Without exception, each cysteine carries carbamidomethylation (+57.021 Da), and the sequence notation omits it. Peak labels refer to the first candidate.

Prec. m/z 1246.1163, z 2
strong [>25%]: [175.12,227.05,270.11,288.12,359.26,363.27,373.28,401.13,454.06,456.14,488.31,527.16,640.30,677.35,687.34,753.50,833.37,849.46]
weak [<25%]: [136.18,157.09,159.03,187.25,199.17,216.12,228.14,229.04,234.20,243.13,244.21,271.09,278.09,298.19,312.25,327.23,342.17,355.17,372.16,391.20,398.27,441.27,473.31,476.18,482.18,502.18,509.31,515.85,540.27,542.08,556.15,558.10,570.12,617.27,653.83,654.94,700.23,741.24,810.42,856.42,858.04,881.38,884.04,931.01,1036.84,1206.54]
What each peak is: 136.18 = Imm-Y | 157.09 = y1-H2O | 175.12 = y1 | 327.23 = b4 | 363.27 = y3 | 456.14 = b5 | 509.31 = b6-H2O | 527.16 = b6 | 640.30 = b7 | 677.35 = y6 | 753.50 = b8 | 810.42 = b9 | 849.46 = y8 | 881.38 = b10 | 1206.54 = y11
Call: (+26)-GGSVEALLGAIYQLDEGDTNVSTR
Confidence: 90%
Modifications: an acetaldehyde adduct on the N-terminus; Share of listed intensity explained: 31%; From protein: Uncharacterized protein (SPN3US_0243, G5DEY6); Taxon: Salmonella phage; Precursor neutral mass: 2490.218 Da

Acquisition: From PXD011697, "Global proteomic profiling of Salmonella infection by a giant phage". The origin of the sample is Salmonella phage SPN3US. Experimental condition: material: cells; medium: M9CA medium with glucose. Peptides were generated by digestion with trypsin. Acquisition was done on Orbitrap Fusion Lumos. Expect fragment mass errors of up to 0.5 m/z.